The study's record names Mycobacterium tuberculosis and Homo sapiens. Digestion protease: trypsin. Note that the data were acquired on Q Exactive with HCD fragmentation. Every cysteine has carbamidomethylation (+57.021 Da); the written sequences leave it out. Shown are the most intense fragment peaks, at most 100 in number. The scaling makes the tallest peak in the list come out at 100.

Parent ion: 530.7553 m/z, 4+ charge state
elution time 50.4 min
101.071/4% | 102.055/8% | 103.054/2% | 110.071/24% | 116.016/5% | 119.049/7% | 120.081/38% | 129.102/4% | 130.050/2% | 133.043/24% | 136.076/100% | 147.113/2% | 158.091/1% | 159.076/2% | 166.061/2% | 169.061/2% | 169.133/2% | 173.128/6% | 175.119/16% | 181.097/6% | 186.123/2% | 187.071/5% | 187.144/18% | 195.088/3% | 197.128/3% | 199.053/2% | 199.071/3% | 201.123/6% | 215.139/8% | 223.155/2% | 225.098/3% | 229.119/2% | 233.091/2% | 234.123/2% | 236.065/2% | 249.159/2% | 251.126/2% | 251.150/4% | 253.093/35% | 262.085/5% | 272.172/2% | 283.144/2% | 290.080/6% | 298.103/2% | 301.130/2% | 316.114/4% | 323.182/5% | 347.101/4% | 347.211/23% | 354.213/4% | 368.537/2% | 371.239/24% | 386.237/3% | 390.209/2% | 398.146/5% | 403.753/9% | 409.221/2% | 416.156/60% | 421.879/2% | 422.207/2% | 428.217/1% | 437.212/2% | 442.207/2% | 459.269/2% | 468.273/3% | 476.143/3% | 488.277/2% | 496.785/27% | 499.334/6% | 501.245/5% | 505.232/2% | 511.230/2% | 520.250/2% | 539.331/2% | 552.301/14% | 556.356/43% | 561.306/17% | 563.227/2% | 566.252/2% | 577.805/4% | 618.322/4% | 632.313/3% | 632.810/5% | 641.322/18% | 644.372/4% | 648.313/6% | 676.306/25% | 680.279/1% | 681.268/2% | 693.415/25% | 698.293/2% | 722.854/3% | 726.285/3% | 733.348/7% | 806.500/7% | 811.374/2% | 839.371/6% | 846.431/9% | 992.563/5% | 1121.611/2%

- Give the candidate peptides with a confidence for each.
  DHYIFYCEGELHGKPVR
Match confidence: firm, 99%
Competing matches: n/a

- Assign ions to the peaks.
  102.06 [imm(E)], 110.07 [imm(H)], 120.08 [imm(F)], 133.04 [imm(C(cam))], 136.08 [imm(Y)], 158.09 [y1-NH3], 159.08 [internal EG-CO], 169.06 [internal EG-H2O], 169.13 [internal PV-CO], 175.12 [y1], 186.12 [y3^2], 187.07 [internal EG], 195.09 [internal HG], 197.13 [internal PV], 223.16 [internal LH-CO], 225.10 [a2], 251.15 [internal LH], 253.09 [b2], 262.09 [internal CE-CO], 290.08 [internal CE], 298.10 [internal EGE-H2O], 301.13 [internal HY], 316.11 [internal EGE], 323.18 [internal HGK], 347.10 [internal CEG], 347.21 [y6^2], 354.21 [y3-NH3], 371.24 [y3], 398.15 [b3-H2O], 403.75 [y7^2], 416.16 [b3], 437.21 [internal GELH], 459.27 [y8-H2O^2], 468.27 [y8^2], 476.14 [internal CEGE], 488.28 [y9-NH3^2], 496.79 [y9^2], 499.33 [y4], 511.23 [b4-H2O], 539.33 [y5-NH3], 552.30 [y10-H2O^2], 556.36 [y5], 561.31 [y10^2], 632.31 [y11-H2O^2], 632.81 [y11-NH3^2], 641.32 [y11^2], 648.31 [a5], 676.31 [b5], 693.42 [y6], 722.85 [y12^2], 806.50 [y7], 811.37 [a6], 839.37 [b6], 992.56 [y9], 1121.61 [y10]
Probable second peptide in the scan: TLLDIDNTR, charge 2, m/z 530.78; its peaks: 215.14 [b2], 390.21 [y3], 505.23 [y4], 618.32 [y5], 733.35 [y6], 846.43 [y7]